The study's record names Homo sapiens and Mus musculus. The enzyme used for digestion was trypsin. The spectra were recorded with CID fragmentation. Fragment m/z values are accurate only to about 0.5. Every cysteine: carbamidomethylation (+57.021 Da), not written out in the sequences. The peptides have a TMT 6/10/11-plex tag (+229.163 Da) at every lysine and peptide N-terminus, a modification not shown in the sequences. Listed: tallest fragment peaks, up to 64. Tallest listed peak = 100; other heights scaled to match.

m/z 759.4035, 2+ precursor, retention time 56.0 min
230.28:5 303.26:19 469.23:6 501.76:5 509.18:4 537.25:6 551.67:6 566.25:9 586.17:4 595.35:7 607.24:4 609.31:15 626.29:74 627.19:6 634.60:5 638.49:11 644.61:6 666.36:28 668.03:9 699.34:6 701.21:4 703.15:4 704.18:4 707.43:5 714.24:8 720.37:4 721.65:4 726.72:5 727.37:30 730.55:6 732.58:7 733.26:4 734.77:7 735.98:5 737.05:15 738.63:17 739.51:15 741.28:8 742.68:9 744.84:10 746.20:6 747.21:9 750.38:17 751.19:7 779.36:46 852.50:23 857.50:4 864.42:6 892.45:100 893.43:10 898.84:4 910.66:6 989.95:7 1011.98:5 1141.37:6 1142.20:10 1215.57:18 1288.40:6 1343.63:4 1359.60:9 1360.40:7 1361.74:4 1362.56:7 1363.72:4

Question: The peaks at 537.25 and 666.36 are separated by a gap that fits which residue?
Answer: Observed 129.11, residue mass 129.04, matched to glutamate (E).

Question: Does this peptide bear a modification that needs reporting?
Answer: No reportable modification.

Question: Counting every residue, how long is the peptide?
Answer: 10 residues.

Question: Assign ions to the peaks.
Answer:
mz,ion
303.26,y2 +QR
626.29,y5 +PPE
852.50,y7 +LL
537.25,b2 +FC
666.36,b3 +E
779.36,b4 +L
892.45,b5 +L
1215.57,b8 +PPE
1343.63,b9 +Q
609.31,y5-NH3
509.18,a2
864.42,a5
750.38,p-H2O++
627.19,y5 iso1
893.43,b5 iso1

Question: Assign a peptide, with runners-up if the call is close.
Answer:
1. FCELLPPEQR 99%